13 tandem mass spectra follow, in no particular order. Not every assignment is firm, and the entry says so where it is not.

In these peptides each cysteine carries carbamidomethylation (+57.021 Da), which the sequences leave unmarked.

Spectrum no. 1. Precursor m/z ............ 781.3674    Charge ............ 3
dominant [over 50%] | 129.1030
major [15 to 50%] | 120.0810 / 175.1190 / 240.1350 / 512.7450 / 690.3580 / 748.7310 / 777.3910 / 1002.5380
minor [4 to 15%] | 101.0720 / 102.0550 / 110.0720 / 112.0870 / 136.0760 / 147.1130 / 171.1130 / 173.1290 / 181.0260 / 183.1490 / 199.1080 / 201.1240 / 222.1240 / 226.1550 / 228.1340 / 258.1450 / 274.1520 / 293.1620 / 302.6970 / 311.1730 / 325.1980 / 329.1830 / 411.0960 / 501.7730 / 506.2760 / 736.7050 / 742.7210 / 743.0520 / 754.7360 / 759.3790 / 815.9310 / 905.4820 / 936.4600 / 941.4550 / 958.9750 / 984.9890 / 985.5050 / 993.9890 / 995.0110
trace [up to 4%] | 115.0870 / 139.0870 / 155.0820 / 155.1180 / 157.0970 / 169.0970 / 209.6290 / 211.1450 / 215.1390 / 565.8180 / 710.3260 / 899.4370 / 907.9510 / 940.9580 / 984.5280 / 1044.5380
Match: EKATS(+79.97)DEEIEKPKSPSPFSR
P(correct): 95%
Next best: none
Theoretical neutral mass: 2341.0839 Da; Error: -1.5 ppm
Fragment annotation:
| m/z | ion |
|---|---|
| 175.1190 | y1 |
| 506.2760 | y4 |
| 690.3580 | y6 |
| 777.3910 | y7 |
| 905.4820 | y8 |
| 1002.5380 | y9 |
| 501.7730 | y9^2 |
| 565.8180 | y10^2 |
| 815.9310 | y14^2 |
| 258.1450 | b2 |
| 329.1830 | b3 |
| 759.3790 | y7-H2O |
| 984.5280 | y9-H2O |
| 985.5050 | y9-NH3 |
| 907.9510 | y16-H3PO4^2 |
| 993.9890 | y18-H3PO4^2 |
| 240.1350 | b2-H2O |
| 311.1730 | b3-H2O |
| 102.0550 | a1 |
| 112.0870 | imm(R-NH3) |
| 120.0810 | imm(F) |

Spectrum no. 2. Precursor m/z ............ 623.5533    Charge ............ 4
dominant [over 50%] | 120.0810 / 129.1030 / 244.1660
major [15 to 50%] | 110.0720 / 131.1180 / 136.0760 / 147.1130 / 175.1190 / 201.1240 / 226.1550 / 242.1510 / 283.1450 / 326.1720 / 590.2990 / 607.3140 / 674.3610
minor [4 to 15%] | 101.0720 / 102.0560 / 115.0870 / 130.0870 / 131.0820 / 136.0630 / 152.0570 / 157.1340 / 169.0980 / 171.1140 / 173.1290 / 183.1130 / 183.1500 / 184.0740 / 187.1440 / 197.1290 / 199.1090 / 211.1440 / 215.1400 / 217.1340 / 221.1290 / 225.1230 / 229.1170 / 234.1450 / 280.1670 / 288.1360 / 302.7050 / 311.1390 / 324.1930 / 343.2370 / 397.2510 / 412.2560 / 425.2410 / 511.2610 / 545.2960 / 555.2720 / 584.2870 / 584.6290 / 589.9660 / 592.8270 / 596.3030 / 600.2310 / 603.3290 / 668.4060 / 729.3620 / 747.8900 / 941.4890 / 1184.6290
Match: ITT(+79.97)PTSSAGTFYFEDRPKPAPK
P(correct): 30%
Next best: ITTPTSS(+79.97)AGTFYFEDRPKPAPK 20%; ITTPTS(+79.97)SAGTFYFEDRPKPAPK 20%; ITTPT(+79.97)SSAGTFYFEDRPKPAPK 10%
The peaks do not settle the modification site.
Fragment annotation for the first candidate:
| m/z | ion |
|---|---|
| 147.1130 | y1 |
| 244.1660 | y2 |
| 412.2560 | y4 |
| 397.2510 | y7^2 |
| 1184.6290 | y10 |
| 592.8270 | y10^2 |
| 674.3610 | y11^2 |
| 747.8900 | y12^2 |
| 215.1400 | b2 |
| 129.1030 | y1-H2O |
| 130.0870 | y1-NH3 |
| 226.1550 | y2-H2O |
| 197.1290 | b2-H2O |
| 187.1440 | a2 |
| 102.0560 | imm(E) |
| 120.0810 | imm(F) |
| 136.0760 | imm(Y) |

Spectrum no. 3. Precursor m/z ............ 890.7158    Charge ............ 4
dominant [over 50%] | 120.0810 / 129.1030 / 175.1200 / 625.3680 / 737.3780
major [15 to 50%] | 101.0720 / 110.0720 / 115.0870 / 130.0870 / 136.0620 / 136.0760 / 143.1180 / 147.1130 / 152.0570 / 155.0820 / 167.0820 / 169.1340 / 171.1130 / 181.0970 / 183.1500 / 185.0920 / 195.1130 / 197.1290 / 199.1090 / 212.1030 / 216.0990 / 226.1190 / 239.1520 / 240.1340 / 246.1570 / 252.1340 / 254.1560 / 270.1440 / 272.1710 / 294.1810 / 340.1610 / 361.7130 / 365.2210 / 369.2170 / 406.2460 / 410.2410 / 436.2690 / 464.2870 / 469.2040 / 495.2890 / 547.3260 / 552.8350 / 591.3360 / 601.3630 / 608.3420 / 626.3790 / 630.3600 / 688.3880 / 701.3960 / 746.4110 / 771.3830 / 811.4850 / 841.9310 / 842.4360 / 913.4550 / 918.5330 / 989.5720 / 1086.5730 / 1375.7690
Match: KQPTAVPPVAVTTPNQEISQPPS(+79.97)PIRPITNSSK
P(correct): 80%
Next best: none
Fragment annotation:
| m/z | ion |
|---|---|
| 147.1130 | y1 |
| 746.4110 | y7 |
| 737.3780 | y13^2 |
| 625.3680 | b6 |
| 361.7130 | b7^2 |
| 410.2410 | b8^2 |
| 918.5330 | b9 |
| 989.5720 | b10 |
| 495.2890 | b10^2 |
| 129.1030 | y1-H2O |
| 130.0870 | y1-NH3 |
| 591.3360 | y11-H3PO4^2 |
| 1375.7690 | y13-H3PO4 |
| 688.3880 | y13-H3PO4^2 |
| 1086.5730 | y20-H3PO4^2 |
| 239.1520 | b2-H2O |
| 240.1340 | b2-NH3 |
| 120.0810 | b2-H2O^2 |
| 608.3420 | b6-NH3 |
| 252.1340 | int PTA-H2O |
| 270.1440 | int PTA |
| 294.1810 | int VPP |
| 340.1610 | int PNQ |
| 365.2210 | int AVPP |
| 464.2870 | int PPVAV |
| 469.2040 | int PNQE |
| 101.0720 | imm(Q) |

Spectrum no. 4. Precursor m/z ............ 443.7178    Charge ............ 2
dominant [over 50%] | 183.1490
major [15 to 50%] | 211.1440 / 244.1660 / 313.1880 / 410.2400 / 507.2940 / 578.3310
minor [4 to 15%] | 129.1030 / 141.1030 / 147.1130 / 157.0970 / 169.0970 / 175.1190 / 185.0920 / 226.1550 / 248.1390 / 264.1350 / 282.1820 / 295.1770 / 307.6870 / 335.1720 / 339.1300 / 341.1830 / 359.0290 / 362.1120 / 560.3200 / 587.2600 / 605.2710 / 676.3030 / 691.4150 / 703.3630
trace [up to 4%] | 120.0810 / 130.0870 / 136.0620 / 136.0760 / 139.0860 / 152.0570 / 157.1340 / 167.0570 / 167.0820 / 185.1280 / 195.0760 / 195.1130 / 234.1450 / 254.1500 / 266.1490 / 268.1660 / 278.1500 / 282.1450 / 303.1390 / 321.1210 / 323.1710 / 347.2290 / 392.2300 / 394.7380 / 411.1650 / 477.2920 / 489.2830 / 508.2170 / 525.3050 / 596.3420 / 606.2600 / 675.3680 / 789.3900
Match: LS(+79.97)ATSLSK
P(correct): 85%
Next best: none
Theoretical neutral mass: 885.4209 Da; Error: +0.2 ppm
Fragment annotation:
| m/z | ion |
|---|---|
| 147.1130 | y1 |
| 234.1450 | y2 |
| 347.2290 | y3 |
| 129.1030 | y1-H2O |
| 130.0870 | y1-NH3 |
| 675.3680 | y7-H3PO4 |
| 254.1500 | b3-H3PO4 |

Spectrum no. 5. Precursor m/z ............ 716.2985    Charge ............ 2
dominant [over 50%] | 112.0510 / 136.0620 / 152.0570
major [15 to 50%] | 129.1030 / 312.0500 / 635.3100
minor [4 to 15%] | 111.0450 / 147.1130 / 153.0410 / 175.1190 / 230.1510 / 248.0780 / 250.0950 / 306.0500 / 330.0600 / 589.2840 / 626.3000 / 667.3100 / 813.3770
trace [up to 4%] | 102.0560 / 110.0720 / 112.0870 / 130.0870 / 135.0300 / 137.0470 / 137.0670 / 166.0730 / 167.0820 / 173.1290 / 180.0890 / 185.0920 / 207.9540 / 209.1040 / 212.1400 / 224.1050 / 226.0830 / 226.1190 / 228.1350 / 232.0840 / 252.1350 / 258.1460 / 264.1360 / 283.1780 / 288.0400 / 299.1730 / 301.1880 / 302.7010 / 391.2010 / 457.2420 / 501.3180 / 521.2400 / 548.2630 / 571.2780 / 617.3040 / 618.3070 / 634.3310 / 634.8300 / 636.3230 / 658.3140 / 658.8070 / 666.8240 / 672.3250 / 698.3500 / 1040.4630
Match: ESLRPDDS(+79.97)ASM(+15.99)K
P(correct): 60%
Next best: ESLRPDDSAS(+79.97)M(+15.99)K 30%
The peaks do not settle the modification site.
Fragment annotation for the first candidate:
| m/z | ion |
|---|---|
| 147.1130 | y1 |
| 698.3500 | b6 |
| 813.3770 | b7 |
| 129.1030 | y1-H2O |
| 130.0870 | y1-NH3 |
| 230.1510 | y2-CH4SO |
| 521.2400 | y5-H3PO4 |
| 1040.4630 | b10-H3PO4 |
| 102.0560 | a1 |
| 667.3100 | parent-H3PO4^2 |
| 112.0870 | imm(R-NH3) |

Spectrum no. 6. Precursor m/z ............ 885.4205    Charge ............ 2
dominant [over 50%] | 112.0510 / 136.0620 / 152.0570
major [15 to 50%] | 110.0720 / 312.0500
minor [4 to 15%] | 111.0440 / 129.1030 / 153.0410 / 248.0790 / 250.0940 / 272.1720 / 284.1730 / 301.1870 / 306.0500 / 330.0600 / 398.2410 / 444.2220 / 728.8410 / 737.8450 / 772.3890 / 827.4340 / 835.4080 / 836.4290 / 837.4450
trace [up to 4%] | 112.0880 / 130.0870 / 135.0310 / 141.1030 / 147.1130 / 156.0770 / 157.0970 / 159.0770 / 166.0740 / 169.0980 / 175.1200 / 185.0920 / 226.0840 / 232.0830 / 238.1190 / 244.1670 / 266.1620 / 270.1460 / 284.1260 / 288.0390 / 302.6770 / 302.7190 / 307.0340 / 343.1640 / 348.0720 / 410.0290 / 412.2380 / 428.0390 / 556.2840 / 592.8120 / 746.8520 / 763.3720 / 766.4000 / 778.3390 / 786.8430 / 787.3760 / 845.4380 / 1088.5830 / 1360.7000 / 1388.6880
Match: (+42.01)-ASSRPPQS(+79.97)PAIGSGAHK
P(correct): 90%
Next best: none
Theoretical neutral mass: 1768.8258 Da; Error: +0.4 ppm; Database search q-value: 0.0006
Fragment annotation:
| m/z | ion |
|---|---|
| 147.1130 | y1 |
| 284.1730 | y2 |
| 412.2380 | y4 |
| 556.2840 | y6 |
| 444.2220 | b4 |
| 129.1030 | y1-H2O |
| 130.0870 | y1-NH3 |
| 266.1620 | y2-H2O |
| 835.4080 | b8-H3PO4 |
| 1388.6880 | b15-H3PO4 |
| 763.3720 | b16-H3PO4^2 |
| 836.4290 | parent-H3PO4^2 |
| 110.0720 | imm(H) |
| 112.0880 | imm(R-NH3) |

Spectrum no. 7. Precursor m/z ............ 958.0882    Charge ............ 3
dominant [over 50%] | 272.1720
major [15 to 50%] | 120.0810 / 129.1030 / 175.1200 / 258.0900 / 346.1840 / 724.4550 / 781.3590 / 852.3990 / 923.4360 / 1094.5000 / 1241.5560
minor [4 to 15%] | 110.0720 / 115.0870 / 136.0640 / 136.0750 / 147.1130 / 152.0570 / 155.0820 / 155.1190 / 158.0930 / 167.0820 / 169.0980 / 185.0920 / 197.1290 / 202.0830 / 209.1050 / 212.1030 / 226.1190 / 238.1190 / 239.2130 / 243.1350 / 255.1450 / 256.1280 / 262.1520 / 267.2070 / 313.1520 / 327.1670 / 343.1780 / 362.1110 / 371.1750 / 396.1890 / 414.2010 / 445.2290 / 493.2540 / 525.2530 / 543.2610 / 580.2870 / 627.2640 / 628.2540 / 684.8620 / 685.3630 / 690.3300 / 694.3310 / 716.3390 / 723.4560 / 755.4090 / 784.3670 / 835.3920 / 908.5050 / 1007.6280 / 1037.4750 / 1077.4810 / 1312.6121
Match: MGSITAFGATSNS(+79.97)PGTAFGNAASNSFGGGR
P(correct): 35%
Next best: MGS(+79.97)ITAFGATSNSPGTAFGNAASNSFGGGR 25%; MGSIT(+79.97)AFGATSNSPGTAFGNAASNSFGGGR 10%; MGSITAFGATS(+79.97)NSPGTAFGNAASNSFGGGR 10%
The peaks do not settle the modification site.
Fragment annotation for the first candidate:
| m/z | ion |
|---|---|
| 175.1200 | y1 |
| 346.1840 | y4 |
| 493.2540 | y5 |
| 580.2870 | y6 |
| 694.3310 | y7 |
| 781.3590 | y8 |
| 852.3990 | y9 |
| 923.4360 | y10 |
| 1037.4750 | y11 |
| 1094.5000 | y12 |
| 1241.5560 | y13 |
| 1312.6121 | y14 |
| 784.3670 | y17^2 |
| 158.0930 | y1-NH3 |
| 1077.4810 | y12-NH3 |
| 258.0900 | b3-H2O |
| 371.1750 | b4-H2O |
| 543.2610 | b6-H2O |
| 690.3300 | b7-H2O |
| 155.0820 | int PG |
| 202.0830 | int SN |
| 238.1190 | int PGT-H2O |
| 256.1280 | int PGT |
| 327.1670 | int PGTA |
| 120.0810 | imm(F) |

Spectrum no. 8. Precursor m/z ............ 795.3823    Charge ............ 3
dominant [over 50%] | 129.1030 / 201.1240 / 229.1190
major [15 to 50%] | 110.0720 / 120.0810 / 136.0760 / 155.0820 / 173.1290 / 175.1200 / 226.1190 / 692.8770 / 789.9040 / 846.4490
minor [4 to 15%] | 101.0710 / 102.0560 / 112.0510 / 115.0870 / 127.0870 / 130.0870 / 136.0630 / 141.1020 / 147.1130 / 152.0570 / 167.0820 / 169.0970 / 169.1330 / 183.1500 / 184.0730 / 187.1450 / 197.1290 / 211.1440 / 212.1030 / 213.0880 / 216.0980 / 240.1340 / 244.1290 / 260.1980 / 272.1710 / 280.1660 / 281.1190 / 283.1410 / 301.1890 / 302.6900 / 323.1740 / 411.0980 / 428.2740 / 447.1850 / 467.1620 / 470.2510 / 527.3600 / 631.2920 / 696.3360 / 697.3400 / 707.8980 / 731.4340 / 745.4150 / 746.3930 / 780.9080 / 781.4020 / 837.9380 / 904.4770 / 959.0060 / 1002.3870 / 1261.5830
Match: TNGPGS(+79.97)VISSYTATTARPDRPR
P(correct): 85%
Next best: none
Theoretical neutral mass: 2383.1282 Da; Error: -1.3 ppm; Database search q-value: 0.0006
Fragment annotation:
| m/z | ion |
|---|---|
| 175.1200 | y1 |
| 272.1710 | y2 |
| 428.2740 | y3 |
| 746.3930 | y13^2 |
| 789.9040 | y14^2 |
| 846.4490 | y15^2 |
| 216.0980 | b2 |
| 780.9080 | y14-H2O^2 |
| 781.4020 | y14-NH3^2 |
| 837.9380 | y15-NH3^2 |
| 959.0060 | y18-H3PO4^2 |
| 136.0760 | imm(Y) |

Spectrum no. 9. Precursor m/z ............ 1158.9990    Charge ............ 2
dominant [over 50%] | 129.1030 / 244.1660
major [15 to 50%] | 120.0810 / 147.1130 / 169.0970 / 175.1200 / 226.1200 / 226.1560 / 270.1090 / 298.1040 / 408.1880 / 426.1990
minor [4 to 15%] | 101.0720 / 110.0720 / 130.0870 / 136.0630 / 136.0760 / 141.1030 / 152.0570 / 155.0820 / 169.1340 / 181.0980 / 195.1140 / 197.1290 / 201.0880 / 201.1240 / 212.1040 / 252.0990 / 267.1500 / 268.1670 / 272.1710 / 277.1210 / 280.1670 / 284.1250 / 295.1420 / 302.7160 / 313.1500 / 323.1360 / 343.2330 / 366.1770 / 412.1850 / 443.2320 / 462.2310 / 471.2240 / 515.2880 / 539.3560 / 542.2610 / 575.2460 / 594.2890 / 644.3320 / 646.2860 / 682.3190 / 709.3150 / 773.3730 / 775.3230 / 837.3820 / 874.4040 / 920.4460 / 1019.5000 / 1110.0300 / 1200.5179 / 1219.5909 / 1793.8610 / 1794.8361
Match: (+42.01)-AS(+79.97)DKPADQYAEVFEEGDVPK
P(correct): 99%
Next best: none
Theoretical neutral mass: 2315.9835 Da; Error: -0.0 ppm; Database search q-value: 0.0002
Fragment annotation:
| m/z | ion |
|---|---|
| 147.1130 | y1 |
| 244.1660 | y2 |
| 343.2330 | y3 |
| 515.2880 | y5 |
| 644.3320 | y6 |
| 773.3730 | y7 |
| 920.4460 | y8 |
| 1019.5000 | y9 |
| 1219.5909 | y11 |
| 1793.8610 | y16 |
| 129.1030 | y1-H2O |
| 130.0870 | y1-NH3 |
| 226.1560 | y2-H2O |
| 298.1040 | b3-H3PO4 |
| 426.1990 | b4-H3PO4 |
| 594.2890 | b6-H3PO4 |
| 709.3150 | b7-H3PO4 |
| 837.3820 | b8-H3PO4 |
| 1200.5179 | b11-H3PO4 |
| 1110.0300 | parent-H3PO4^2 |
| 284.1250 | int PAD |
| 412.1850 | int PADQ |
| 575.2460 | int PADQY |
| 646.2860 | int PADQYA |
| 101.0720 | imm(Q) |
| 120.0810 | imm(F) |
| 136.0760 | imm(Y) |

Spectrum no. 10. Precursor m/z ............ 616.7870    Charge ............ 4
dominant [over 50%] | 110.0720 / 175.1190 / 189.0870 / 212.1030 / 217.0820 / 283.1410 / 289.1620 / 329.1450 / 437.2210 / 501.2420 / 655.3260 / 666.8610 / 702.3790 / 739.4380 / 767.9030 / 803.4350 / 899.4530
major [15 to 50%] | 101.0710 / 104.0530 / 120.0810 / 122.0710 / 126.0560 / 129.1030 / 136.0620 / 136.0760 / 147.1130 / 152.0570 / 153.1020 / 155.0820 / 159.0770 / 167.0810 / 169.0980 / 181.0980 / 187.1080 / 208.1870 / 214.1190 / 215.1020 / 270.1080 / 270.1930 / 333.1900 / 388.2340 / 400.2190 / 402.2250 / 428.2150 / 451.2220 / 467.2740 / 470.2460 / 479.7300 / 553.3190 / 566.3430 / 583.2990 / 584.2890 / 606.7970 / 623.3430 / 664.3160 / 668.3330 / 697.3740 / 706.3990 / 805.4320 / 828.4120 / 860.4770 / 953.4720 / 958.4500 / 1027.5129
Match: RLS(+79.97)QVAS(+79.97)PGVPNAQAMLNHASR
P(correct): 99%
Next best: none
Theoretical neutral mass: 2463.1243 Da; Error: -2.2 ppm; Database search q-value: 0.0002
Fragment annotation:
| m/z | ion |
|---|---|
| 175.1190 | y1 |
| 333.1900 | y3 |
| 470.2460 | y4 |
| 584.2890 | y5 |
| 697.3740 | y6 |
| 828.4120 | y7 |
| 899.4530 | y8 |
| 1027.5129 | y9 |
| 606.7970 | y11^2 |
| 655.3260 | y12^2 |
| 437.2210 | y12^3 |
| 270.1930 | b2 |
| 664.3160 | b5 |
| 467.2740 | b4-H3PO4 |
| 566.3430 | b5-H3PO4 |
| 451.2220 | b8-H3PO4^2 |
| 958.4500 | b9-H3PO4 |
| 479.7300 | b9-H3PO4^2 |
| 283.1410 | int PNA |
| 101.0710 | imm(Q) |
| 104.0530 | imm(M) |
| 110.0720 | imm(H) |

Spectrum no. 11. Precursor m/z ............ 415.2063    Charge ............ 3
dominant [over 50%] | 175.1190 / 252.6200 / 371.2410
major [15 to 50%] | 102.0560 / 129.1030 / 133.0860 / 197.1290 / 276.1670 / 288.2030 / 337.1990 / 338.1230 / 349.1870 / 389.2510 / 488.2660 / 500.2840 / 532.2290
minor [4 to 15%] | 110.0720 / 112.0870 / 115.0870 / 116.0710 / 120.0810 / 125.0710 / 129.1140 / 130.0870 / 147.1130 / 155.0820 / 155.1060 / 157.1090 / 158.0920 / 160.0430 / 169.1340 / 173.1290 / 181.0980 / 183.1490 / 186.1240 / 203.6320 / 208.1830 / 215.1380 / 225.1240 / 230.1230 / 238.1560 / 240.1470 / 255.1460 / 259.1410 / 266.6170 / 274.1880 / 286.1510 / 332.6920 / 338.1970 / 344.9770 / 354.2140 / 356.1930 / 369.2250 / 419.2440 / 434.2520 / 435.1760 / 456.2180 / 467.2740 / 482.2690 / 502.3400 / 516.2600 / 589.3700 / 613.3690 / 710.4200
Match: RESTT(+79.97)SLITR
P(correct): 35%
Next best: RES(+79.97)TTSLITR 30%; REST(+79.97)TSLITR 20%; RESTTS(+79.97)LITR 10%
The peaks do not settle the modification site.
Fragment annotation for the first candidate:
| m/z | ion |
|---|---|
| 175.1190 | y1 |
| 276.1670 | y2 |
| 389.2510 | y3 |
| 502.3400 | y4 |
| 589.3700 | y5 |
| 286.1510 | b2 |
| 157.1090 | y1-H2O |
| 158.0920 | y1-NH3 |
| 259.1410 | y2-NH3 |
| 371.2410 | y3-H2O |
| 186.1240 | y3-H2O^2 |
| 456.2180 | b4-H2O |
| 129.1140 | a1 |
| 102.0560 | imm(E) |
| 112.0870 | imm(R-NH3) |

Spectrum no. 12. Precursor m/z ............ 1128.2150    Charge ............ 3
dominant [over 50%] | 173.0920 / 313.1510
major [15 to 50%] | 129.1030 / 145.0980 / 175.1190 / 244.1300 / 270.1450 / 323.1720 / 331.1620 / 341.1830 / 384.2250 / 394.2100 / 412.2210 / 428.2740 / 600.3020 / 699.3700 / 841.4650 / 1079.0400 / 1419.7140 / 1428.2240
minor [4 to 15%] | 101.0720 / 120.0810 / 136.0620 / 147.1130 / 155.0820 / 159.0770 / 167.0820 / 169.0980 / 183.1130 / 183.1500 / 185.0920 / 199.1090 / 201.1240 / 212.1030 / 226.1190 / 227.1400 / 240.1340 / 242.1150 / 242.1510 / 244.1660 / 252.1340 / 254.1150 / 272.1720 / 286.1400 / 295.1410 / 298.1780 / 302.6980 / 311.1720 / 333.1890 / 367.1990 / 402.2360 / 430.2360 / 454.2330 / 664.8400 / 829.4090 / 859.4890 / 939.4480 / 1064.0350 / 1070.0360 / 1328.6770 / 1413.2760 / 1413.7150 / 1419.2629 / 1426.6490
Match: TAASVPSSSLQVPSTQSSIQPQFDSLGSS(+79.97)PRR
P(correct): 75%
Next best: TAASVPSSSLQVPSTQSSIQPQFDSLGS(+79.97)SPRR 10%; TAASVPSSSLQVPSTQSSIQPQFDS(+79.97)LGSSPRR 5%
The peaks do not settle the modification site.
Fragment annotation for the first candidate:
| m/z | ion |
|---|---|
| 175.1190 | y1 |
| 428.2740 | y3 |
| 939.4480 | y8 |
| 1426.6490 | y12 |
| 173.0920 | b2 |
| 244.1300 | b3 |
| 331.1620 | b4 |
| 430.2360 | b5 |
| 1413.7150 | b15 |
| 841.4650 | y8-H3PO4 |
| 1328.6770 | y12-H3PO4 |
| 664.8400 | y12-H3PO4^2 |
| 1079.0400 | y20-H3PO4^2 |
| 1428.2240 | y27-H3PO4^2 |
| 155.0820 | b2-H2O |
| 226.1190 | b3-H2O |
| 313.1510 | b4-H2O |
| 412.2210 | b5-H2O |
| 145.0980 | a2 |
| 402.2360 | a5 |
| 159.0770 | int AS |
| 167.0820 | int PS-H2O |
| 183.1130 | int SL-H2O |
| 185.0920 | int PS |
| 201.1240 | int SL |
| 242.1510 | int LQ |
| 286.1400 | int PST |
| 600.3020 | int PSSSLQ |
| 101.0720 | imm(Q) |
| 120.0810 | imm(F) |

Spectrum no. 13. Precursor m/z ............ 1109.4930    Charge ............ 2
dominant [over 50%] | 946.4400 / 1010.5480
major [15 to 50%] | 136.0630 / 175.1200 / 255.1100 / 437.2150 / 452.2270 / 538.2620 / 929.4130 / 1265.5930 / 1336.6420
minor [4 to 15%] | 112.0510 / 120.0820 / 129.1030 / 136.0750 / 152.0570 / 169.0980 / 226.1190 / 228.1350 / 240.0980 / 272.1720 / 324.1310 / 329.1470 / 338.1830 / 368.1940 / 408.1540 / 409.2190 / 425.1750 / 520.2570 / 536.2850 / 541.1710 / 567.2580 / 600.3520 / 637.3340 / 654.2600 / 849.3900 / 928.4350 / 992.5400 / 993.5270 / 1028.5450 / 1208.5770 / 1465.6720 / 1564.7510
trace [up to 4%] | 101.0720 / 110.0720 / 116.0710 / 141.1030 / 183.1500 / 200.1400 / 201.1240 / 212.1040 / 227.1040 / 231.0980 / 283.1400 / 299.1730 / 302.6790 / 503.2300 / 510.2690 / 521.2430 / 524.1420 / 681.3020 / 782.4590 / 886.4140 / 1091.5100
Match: TSS(+79.97)ANIVEAGVYPPANDNYR
P(correct): 50%
Next best: TS(+79.97)SANIVEAGVYPPANDNYR 30%; T(+79.97)SSANIVEAGVYPPANDNYR 20%
The peaks do not settle the modification site.
Fragment annotation for the first candidate:
| m/z | ion |
|---|---|
| 175.1200 | y1 |
| 338.1830 | y2 |
| 452.2270 | y3 |
| 567.2580 | y4 |
| 681.3020 | y5 |
| 849.3900 | y7 |
| 946.4400 | y8 |
| 1208.5770 | y10 |
| 1265.5930 | y11 |
| 1336.6420 | y12 |
| 1465.6720 | y13 |
| 1564.7510 | y14 |
| 541.1710 | b5 |
| 654.2600 | b6 |
| 928.4350 | y8-H2O |
| 929.4130 | y8-NH3 |
| 1091.5100 | y9-H2O |
| 329.1470 | b4-H3PO4 |
| 524.1420 | b5-NH3 |
| 141.1030 | int PA-CO |
| 169.0980 | int PA |
| 200.1400 | int NI-CO |
| 228.1350 | int NI |
| 283.1400 | int PAN |
| 299.1730 | int ANI |
| 136.0750 | imm(Y) |

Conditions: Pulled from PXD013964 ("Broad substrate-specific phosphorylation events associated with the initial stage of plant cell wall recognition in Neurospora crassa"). The sample was obtained from Neurospora crassa. Protein cleavage by trypsin. MS/MS acquired on Q Exactive.